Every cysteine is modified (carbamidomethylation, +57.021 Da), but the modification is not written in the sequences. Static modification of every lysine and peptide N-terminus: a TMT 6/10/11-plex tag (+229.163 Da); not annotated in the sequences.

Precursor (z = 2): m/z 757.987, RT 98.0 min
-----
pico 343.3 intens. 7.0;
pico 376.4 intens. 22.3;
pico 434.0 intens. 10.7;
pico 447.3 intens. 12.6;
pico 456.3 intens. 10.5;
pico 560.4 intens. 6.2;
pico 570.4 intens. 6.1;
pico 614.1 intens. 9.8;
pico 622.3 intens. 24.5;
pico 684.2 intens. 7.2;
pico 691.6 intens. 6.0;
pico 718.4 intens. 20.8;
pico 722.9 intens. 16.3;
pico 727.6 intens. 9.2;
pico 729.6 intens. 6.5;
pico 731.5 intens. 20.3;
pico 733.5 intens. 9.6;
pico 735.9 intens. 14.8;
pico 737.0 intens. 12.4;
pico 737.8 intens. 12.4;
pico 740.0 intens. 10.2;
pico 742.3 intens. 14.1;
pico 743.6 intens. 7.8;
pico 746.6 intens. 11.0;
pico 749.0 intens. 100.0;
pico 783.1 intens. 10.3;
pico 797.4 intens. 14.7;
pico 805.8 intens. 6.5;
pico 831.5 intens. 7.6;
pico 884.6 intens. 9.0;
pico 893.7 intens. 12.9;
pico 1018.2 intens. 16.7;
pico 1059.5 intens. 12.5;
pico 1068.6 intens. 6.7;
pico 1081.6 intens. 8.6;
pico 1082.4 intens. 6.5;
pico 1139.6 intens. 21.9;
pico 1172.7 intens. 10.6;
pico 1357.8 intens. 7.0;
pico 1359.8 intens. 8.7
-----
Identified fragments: 376.4 y1, 447.3 y2, 560.4 y3, 718.4 y5, 831.5 y6, 1059.5 y8, 1172.7 y9, 343.3 b1, 456.3 b2, 570.4 b3, 684.2 b4, 797.4 b5, 1068.6 b8, 1139.6 b9, 749.0 prec-H2O^2
Best match: LINNLGTIAK (confidence 0.99)
Intensity explained: 49%
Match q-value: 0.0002
Neutral mass: 1513.959 Da
Cleavage: one end was not made by the enzyme

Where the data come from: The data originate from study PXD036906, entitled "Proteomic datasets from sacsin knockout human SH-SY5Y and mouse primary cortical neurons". The biological source of the sample is Mus musculus. Digestion was done with trypsin. Fragmentation used: CID. Fragment m/z values are accurate only to about 0.5.